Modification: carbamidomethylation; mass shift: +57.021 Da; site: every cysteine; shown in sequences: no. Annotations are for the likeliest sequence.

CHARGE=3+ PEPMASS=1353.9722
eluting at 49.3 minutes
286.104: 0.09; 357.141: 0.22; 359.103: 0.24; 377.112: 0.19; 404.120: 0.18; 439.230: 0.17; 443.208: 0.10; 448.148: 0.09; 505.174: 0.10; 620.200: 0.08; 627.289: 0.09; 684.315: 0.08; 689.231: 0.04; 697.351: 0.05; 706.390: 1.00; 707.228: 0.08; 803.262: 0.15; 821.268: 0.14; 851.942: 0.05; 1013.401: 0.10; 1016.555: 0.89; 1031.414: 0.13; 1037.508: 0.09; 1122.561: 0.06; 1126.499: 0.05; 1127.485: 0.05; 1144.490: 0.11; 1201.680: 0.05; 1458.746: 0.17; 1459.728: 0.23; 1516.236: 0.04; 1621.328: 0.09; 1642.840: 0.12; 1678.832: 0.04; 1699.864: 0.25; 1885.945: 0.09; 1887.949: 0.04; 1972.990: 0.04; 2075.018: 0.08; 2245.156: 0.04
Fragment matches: [(439.230, "y3 +YTR"), (706.390, "y6 +PGI"), (1016.555, "y9 +PNV"), (1201.680, "y11 +GK"), (1458.746, "y13 +PC"), (1642.840, "y15 +PS"), (1699.864, "y16 +G"), (1885.945, "y17 +W"), (1972.990, "y18 +S"), (1037.508, "y19^2 +T"), (1122.561, "y21^2 +GI"), (377.112, "b3 +DTC"), (448.148, "b4 +A"), (505.174, "b5 +G"), (620.200, "b6 +D"), (707.228, "b7 +S"), (821.268, "b9 +GG"), (1031.414, "b11 +PL"), (1144.490, "b12 +I"), (359.103, "b3-H2O"), (689.231, "b7-H2O"), (803.262, "b9-H2O"), (1013.401, "b11-H2O"), (1126.499, "b12-H2O"), (443.208, "int. PCGK"), (627.289, "int. PSPCGK")]
Top candidate: DTCAGDSGGPLICDGVLQGITSWGPSPCGKPNVPGIYTR, 99%
Modified residues: only the fixed ones; Molecular formula: C173H271N49O58S3; Monoisotopic mass: 4058.8925 Da; Share of listed intensity explained: 78%; Bond coverage: 19 of 38; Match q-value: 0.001; Neutral mass: 4058.895 Da

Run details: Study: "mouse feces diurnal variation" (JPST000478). Sample conditions: organism: Mus musculus; material: feces. Proteins were proteolysed with trypsin. The peptides were measured on Q Exactive.